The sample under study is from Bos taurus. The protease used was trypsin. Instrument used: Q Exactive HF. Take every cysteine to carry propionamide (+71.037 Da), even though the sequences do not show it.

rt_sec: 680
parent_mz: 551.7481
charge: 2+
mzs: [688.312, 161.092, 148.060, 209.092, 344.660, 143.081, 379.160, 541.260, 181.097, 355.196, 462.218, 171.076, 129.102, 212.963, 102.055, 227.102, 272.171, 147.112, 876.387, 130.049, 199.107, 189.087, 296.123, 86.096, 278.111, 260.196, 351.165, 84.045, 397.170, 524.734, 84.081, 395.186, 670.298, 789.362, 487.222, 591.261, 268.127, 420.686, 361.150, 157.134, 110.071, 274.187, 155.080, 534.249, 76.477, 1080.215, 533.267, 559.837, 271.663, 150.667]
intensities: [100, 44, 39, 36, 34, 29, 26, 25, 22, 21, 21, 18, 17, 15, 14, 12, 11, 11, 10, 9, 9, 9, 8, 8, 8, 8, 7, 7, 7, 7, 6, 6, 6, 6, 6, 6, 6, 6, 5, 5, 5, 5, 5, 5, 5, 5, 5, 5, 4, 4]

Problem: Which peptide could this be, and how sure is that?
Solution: EPSTPEKGEE
How sure: 0.99

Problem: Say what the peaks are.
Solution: 84.05 (Imm-E-H2O); 84.08 (Imm-K-NH3); 102.06 (a1+); 130.05 (y1-H2O+); 148.06 (y1+); 161.09 (int(ST-CO)); 171.08 (int(ST-H2O)); 189.09 (int(ST)); 199.11 (a2+); 209.09 (b2-H2O+); 227.10 (b2+); 296.12 (b3-H2O+); 344.66 (y6++); 355.20 (int(PEK)); 395.19 (y7++); 397.17 (b4-H2O+); 462.22 (y4+); 487.22 (y9++); 541.26 (int(PEKGE)); 591.26 (y5+); 670.30 (y6-H2O+); 688.31 (y6+); 789.36 (y7+); 876.39 (y8+)